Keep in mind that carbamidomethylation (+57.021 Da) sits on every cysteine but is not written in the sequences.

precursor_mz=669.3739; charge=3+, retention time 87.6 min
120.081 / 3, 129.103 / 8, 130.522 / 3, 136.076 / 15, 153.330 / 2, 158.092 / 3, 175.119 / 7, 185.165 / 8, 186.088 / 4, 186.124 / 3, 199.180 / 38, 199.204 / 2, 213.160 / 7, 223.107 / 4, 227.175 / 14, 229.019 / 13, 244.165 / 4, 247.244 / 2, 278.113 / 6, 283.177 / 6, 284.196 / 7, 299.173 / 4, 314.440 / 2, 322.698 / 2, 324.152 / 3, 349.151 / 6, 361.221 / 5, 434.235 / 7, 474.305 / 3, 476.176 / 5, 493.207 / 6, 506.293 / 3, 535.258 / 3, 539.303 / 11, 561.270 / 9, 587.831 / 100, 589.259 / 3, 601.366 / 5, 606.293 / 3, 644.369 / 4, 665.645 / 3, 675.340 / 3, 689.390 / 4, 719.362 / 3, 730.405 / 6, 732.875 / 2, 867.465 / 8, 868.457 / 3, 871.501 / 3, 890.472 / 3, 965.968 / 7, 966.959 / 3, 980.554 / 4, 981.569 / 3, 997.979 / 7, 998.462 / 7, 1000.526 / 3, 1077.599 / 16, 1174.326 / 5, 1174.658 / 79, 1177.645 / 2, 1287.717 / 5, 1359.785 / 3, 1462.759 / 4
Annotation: 136.076 Y immonium, 158.092 y1-NH3, 175.119 y1, 186.088 internal NA, 199.180 a2, 227.175 b2, 278.113 internal YN, 284.196 b3, 299.173 internal NAL, 349.151 internal YNA, 434.235 y7++, 539.303 y9++, 587.831 y10++, 601.366 y5, 644.369 y11++, 719.362 b7, 730.405 y6, 867.465 y7, 890.472 y16++, 980.554 y8, 1077.599 y9, 1174.658 y10, 1287.717 y11
Best match: LLGSYNALPPLHEALLER (very high, 99%)
Modifications: none
Monoisotopic mass: 2005.0997 Da
Bonds covered: 10 of 17
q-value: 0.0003
Protein match: Threonine synthase-like 1 (THNSL1, Q8IYQ7)
Protein positions: 694-711
Observed mass: 2005.100 Da
Order not fixed by the main ion series: S4-A7, A14-E17

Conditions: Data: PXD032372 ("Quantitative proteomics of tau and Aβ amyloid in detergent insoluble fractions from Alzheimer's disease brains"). Species of origin: Homo sapiens. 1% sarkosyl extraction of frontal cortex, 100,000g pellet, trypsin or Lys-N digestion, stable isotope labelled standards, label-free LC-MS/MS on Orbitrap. Sample conditions: material: frontal cortex; clinical group: Alzheimer's disease. The peptides come from proteins digested with trypsin. Fragment spectra were generated by HCD and measured on Orbitrap Eclipse.